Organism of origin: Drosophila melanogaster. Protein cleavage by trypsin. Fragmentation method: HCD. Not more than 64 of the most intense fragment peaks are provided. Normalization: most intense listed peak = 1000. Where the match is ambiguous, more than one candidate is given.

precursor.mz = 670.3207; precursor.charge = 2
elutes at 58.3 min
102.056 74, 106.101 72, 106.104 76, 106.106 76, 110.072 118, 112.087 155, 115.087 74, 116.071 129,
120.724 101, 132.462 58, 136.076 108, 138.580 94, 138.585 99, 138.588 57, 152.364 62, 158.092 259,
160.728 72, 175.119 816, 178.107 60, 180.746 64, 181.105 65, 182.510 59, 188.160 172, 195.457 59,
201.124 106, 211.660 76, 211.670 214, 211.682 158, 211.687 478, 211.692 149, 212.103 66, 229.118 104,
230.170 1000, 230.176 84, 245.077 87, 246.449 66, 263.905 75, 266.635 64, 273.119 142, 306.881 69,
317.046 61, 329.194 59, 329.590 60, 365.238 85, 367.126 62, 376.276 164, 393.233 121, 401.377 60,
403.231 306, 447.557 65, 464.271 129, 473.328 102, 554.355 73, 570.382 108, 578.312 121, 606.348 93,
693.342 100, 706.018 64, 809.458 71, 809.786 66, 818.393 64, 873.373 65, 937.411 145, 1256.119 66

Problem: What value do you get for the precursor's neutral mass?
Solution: 1338.627 Da, where the mass equals 2 times (m/z − 1.00728).

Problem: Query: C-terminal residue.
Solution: Arginine, i.e. R.

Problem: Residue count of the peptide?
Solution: Length: 9 residues.

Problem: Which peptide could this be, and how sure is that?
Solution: {"(tmt)-YANDEDLDR": "99%"}

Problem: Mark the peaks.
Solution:
102.06 imm E
112.09 imm R-NH3
136.08 imm Y
158.09 y(1)-NH3
175.12 y(1)
230.17 whole tag
273.12 y(2)-NH3
365.24 a(1)
393.23 b(1)
403.23 y(3)
464.27 b(2)
578.31 b(3)
693.34 b(4)
937.41 b(6)